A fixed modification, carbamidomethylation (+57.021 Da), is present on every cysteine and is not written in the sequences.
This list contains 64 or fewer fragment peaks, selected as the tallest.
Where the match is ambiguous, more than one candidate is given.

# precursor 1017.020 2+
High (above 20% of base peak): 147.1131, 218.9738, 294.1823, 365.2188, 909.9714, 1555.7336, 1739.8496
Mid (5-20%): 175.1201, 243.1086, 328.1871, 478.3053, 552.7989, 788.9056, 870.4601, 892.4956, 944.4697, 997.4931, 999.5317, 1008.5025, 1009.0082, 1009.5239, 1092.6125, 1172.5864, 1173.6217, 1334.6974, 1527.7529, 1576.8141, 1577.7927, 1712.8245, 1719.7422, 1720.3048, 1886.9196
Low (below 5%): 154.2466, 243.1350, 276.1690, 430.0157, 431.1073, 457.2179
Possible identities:
* VDLENQNQSLREELAFK - 99%
Mods: none
Share of listed intensity explained: 52%
Bond coverage: 10 of 16
Protein's organism: Drosophila melanogaster
Order taken from the database: V1-D2, N5-Q6, N7-Q8, S9-L10, R11-E13
Fragment matches: 147.1131 = y1, 294.1823 = y2, 365.2188 = y3, 478.3053 = y4, 892.4956 = y7, 1092.6125 = y9, 1334.6974 = y11, 1576.8141 = y13, 788.9056 = y13++, 909.9714 = y15++, 328.1871 = b3, 1555.7336 = b13, 1739.8496 = b15, 1886.9196 = b16, 276.1690 = y2-H2O, 1008.5025 = parent-NH3++, 243.1086 = int NQ, 243.1350 = int LE

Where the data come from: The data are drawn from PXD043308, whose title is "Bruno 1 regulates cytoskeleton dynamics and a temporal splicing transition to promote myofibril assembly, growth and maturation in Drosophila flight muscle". organism=Drosophila melanogaster. Experimental condition: material: flight muscle. Protein digestion was performed with trypsin. MS2 spectra: HCD, acquired on Q Exactive HF.